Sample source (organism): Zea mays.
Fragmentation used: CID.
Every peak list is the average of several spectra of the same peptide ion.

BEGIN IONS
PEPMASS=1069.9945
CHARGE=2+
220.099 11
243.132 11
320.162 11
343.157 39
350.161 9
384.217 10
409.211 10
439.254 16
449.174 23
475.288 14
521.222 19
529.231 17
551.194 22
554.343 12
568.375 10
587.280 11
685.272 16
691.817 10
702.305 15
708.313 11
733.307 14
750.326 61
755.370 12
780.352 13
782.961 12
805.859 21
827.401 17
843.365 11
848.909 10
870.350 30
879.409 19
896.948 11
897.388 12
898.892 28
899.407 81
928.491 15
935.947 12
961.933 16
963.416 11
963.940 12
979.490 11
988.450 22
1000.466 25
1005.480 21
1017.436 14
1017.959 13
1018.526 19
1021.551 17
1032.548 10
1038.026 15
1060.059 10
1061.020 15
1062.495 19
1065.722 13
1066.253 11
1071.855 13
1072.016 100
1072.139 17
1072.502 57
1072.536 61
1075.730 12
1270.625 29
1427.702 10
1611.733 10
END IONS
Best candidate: NVEWPDEFPFKPEDFSR (probable, 90%)
Theoretical neutral mass: 2137.9745 Da; Matched intensity: 20%
Identified fragments: 343.157 b_3+, 409.211 y_3+, 521.222 int. EFPF, 529.231 b_4+, 733.307 y_6-NH3+, 750.326 y_6+, 805.859 y_13++, 870.350 b_7+, 898.892 y_14++, 963.416 y_15++